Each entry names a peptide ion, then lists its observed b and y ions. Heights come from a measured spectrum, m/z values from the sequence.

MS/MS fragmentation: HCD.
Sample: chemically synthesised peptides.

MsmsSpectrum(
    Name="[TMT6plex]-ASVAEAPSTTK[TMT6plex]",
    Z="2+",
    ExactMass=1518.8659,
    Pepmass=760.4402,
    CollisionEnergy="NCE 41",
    masses=np.array([301.207, 376.276, 388.239, 477.323, 487.308, 517.290, 558.345, 578.371, 665.403, 687.387, 758.425, 762.456, 833.493, 942.509, 962.536, 1033.573, 1043.557, 1219.673]),
    heights=np.array([390, 410, 649, 210, 509, 260, 500, 130, 110, 999, 470, 799, 270, 40, 120, 180, 30, 60]),
    ion=["b1+", "y1+", "b2+", "y2+", "b3+", "y8++", "b4+", "y3+", "y4+", "b5+", "b6+", "y5+", "y6+", "b8+", "y7+", "y8+", "b9+", "y10+"]
)

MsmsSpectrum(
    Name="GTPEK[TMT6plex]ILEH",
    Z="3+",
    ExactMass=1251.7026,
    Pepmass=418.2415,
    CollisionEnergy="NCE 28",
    masses=np.array([156.077, 159.076, 285.119, 398.203, 434.776, 499.298, 511.287, 547.824]),
    heights=np.array([999, 150, 120, 80, 270, 300, 100, 749]),
    ion=["y1+", "b2+", "y2+", "y3+", "y5++", "y6++", "y4+", "y7++"]
)

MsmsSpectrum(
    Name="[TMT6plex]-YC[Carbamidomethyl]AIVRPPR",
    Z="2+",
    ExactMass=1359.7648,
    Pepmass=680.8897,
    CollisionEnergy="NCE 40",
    masses=np.array([175.119, 272.172, 369.224, 393.234, 496.781, 553.264, 624.301, 737.385, 808.515, 836.454, 968.546, 992.555]),
    heights=np.array([999, 80, 529, 310, 200, 280, 579, 529, 70, 270, 130, 110]),
    ion=["y1+", "y2+", "y3+", "b1+", "b6++", "b2+", "b3+", "b4+", "y7+", "b5+", "y8+", "b6+"]
)

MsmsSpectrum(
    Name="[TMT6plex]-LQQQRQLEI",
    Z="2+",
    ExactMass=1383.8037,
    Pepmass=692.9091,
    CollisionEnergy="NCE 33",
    masses=np.array([132.102, 261.145, 343.254, 374.229, 442.269, 471.313, 502.287, 506.298, 562.841, 599.371, 627.362, 658.388, 727.430, 786.447, 883.531, 914.505, 1042.564, 1124.674]),
    heights=np.array([30, 40, 390, 20, 380, 240, 20, 200, 280, 140, 999, 50, 140, 40, 30, 70, 150, 10]),
    ion=["y1+", "y2+", "b1+", "y3+", "b5++", "b2+", "y4+", "b6++", "b7++", "b3+", "b8++", "y5+", "b4+", "y6+", "b5+", "y7+", "y8+", "b7+"]
)

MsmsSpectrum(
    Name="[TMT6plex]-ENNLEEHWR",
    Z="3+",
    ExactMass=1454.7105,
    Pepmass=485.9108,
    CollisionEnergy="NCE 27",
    masses=np.array([175.119, 249.632, 314.154, 359.213, 361.198, 378.675, 435.217, 473.256, 498.257, 548.267, 549.260, 587.299, 627.300, 641.307, 700.383, 756.342, 829.425, 869.426, 958.468]),
    heights=np.array([100, 130, 110, 40, 220, 60, 80, 240, 300, 100, 30, 999, 500, 30, 190, 519, 120, 30, 80]),
    ion=["y1+", "y3++", "y4++", "b1+", "y2+", "y5++", "y6++", "b2+", "y3+", "b7++", "y8++", "b3+", "y4+", "b8++", "b4+", "y5+", "b5+", "y6+", "b6+"]
)

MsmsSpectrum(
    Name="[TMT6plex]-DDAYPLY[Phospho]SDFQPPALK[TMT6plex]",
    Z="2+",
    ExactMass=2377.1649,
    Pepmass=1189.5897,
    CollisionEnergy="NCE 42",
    masses=np.array([345.197, 376.276, 460.224, 489.360, 531.261, 560.397, 657.450, 694.325, 754.502, 791.377, 904.461, 1029.629, 1349.550]),
    heights=np.array([180, 320, 999, 170, 559, 90, 280, 420, 500, 50, 60, 10, 20]),
    ion=["b1+", "y1+", "b2+", "y2+", "b3+", "y3+", "y4+", "b4+", "y5+", "b5+", "b6+", "y7+", "b9+"]
)

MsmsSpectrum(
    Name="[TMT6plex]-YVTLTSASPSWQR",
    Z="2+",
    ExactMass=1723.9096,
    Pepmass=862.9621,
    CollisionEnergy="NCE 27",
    masses=np.array([175.119, 303.178, 393.234, 489.257, 492.302, 593.350, 673.342, 706.434, 760.374, 807.481, 894.513, 918.443, 965.551, 1019.490, 1052.583, 1132.575, 1233.622, 1236.667, 1332.691, 1422.747]),
    heights=np.array([370, 60, 999, 70, 879, 470, 330, 500, 290, 340, 200, 330, 260, 430, 450, 220, 500, 70, 270, 60]),
    ion=["y1+", "y2+", "b1+", "y3+", "b2+", "b3+", "y5+", "b4+", "y6+", "b5+", "b6+", "y8+", "b7+", "y9+", "b8+", "y10+", "y11+", "b10+", "y12+", "b11+"]
)

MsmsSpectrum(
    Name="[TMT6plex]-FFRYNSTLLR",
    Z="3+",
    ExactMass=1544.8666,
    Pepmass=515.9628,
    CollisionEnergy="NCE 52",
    masses=np.array([175.119, 288.203, 340.708, 377.239, 401.287, 422.239, 479.261, 502.335, 522.777, 524.307, 573.301, 589.367, 686.385, 703.410, 866.473]),
    heights=np.array([999, 150, 120, 639, 140, 20, 60, 60, 20, 190, 10, 100, 30, 70, 60]),
    ion=["y1+", "y2+", "b3++", "b1+", "y3+", "b4++", "b5++", "y4+", "b6++", "b2+", "b7++", "y5+", "b9++", "y6+", "y7+"]
)

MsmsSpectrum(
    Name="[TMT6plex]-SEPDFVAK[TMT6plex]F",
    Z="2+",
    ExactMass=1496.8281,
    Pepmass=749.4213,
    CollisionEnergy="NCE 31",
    masses=np.array([317.202, 446.245, 523.344, 543.298, 594.381, 658.325, 666.882, 693.450, 805.393, 840.518, 904.461, 955.545, 975.498, 1052.598, 1181.640]),
    heights=np.array([220, 999, 240, 30, 410, 749, 659, 160, 200, 599, 270, 50, 170, 879, 110]),
    ion=["b1+", "b2+", "y2+", "b3+", "y3+", "b4+", "b8++", "y4+", "b5+", "y5+", "b6+", "y6+", "b7+", "y7+", "y8+"]
)

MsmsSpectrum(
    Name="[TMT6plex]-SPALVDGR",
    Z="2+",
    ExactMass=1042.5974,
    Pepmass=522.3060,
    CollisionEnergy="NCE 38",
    masses=np.array([175.119, 232.140, 317.202, 347.167, 446.236, 485.292, 559.320, 598.376, 630.357, 697.445, 727.410, 812.472, 869.493]),
    heights=np.array([140, 999, 270, 40, 10, 120, 20, 210, 20, 70, 180, 370, 40]),
    ion=["y1+", "y2+", "b1+", "y3+", "y4+", "b3+", "y5+", "b4+", "y6+", "b5+", "y7+", "b6+", "b7+"]
)

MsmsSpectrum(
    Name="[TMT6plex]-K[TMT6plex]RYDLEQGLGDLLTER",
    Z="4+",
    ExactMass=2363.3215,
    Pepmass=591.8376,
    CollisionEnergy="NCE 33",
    masses=np.array([175.119, 259.650, 294.218, 304.162, 316.192, 341.211, 378.906, 405.209, 421.920, 458.759, 464.606, 483.614, 511.313, 518.293, 521.308, 540.315, 567.855, 578.658, 616.352, 631.377, 632.377, 696.406, 724.917, 730.744, 746.404, 781.459, 803.426, 809.969, 867.483, 916.510, 924.025, 973.531, 1343.717]),
    heights=np.array([160, 30, 10, 60, 30, 190, 20, 539, 150, 10, 360, 929, 160, 649, 180, 130, 40, 639, 50, 340, 330, 180, 999, 10, 160, 100, 649, 70, 350, 40, 70, 60, 10]),
    ion=["y1+", "y4++", "b1++", "y2+", "y5++", "b4+++", "b5+++", "y3+", "b6+++", "y8++", "b7+++", "b8+++", "b4++", "y4+", "b9+++", "b10+++", "b5++", "b11+++", "b12+++", "y5+", "b6++", "b7++", "b8++", "b15+++", "y6+", "b9++", "y7+", "b10++", "b11++", "y8+", "b12++", "y9+", "y12+"]
)

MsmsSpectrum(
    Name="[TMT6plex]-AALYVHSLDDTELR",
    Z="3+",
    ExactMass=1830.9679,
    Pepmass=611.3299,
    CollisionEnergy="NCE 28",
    masses=np.array([175.119, 288.203, 372.244, 442.763, 485.328, 486.279, 518.293, 543.265, 600.335, 633.320, 648.392, 657.848, 708.372, 747.460, 748.347, 772.893, 829.435, 861.431, 948.463, 1085.522]),
    heights=np.array([230, 370, 40, 569, 310, 470, 300, 599, 300, 160, 779, 210, 60, 999, 210, 220, 50, 330, 669, 150]),
    ion=["y1+", "y2+", "b2+", "b6++", "b3+", "b7++", "y4+", "y9++", "b9++", "y5+", "b4+", "b10++", "b11++", "b5+", "y6+", "b12++", "b13++", "y7+", "y8+", "y9+"]
)

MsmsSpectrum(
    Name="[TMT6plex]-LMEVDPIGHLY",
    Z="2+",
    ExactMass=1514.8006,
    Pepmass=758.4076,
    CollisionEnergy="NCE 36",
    masses=np.array([182.081, 295.165, 343.254, 432.224, 474.295, 489.246, 602.330, 603.337, 611.329, 667.871, 699.382, 702.406, 817.433, 914.485, 1027.570, 1084.591]),
    heights=np.array([30, 30, 80, 50, 70, 40, 20, 200, 60, 20, 50, 130, 999, 110, 200, 440]),
    ion=["y1+", "y2+", "b1+", "y3+", "b2+", "y4+", "y5+", "b3+", "b9++", "b10++", "y6+", "b4+", "b5+", "b6+", "b7+", "b8+"]
)

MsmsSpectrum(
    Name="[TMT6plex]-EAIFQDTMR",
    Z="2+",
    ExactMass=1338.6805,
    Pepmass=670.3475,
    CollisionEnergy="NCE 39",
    masses=np.array([175.119, 306.159, 359.213, 407.207, 430.250, 522.234, 543.334, 650.293, 690.402, 797.361, 818.461, 910.445, 933.488, 981.482, 1034.536, 1165.576]),
    heights=np.array([599, 100, 400, 999, 500, 60, 699, 50, 340, 160, 130, 110, 430, 240, 90, 70]),
    ion=["y1+", "y2+", "b1+", "y3+", "b2+", "y4+", "b3+", "y5+", "b4+", "y6+", "b5+", "y7+", "b6+", "y8+", "b7+", "b8+"]
)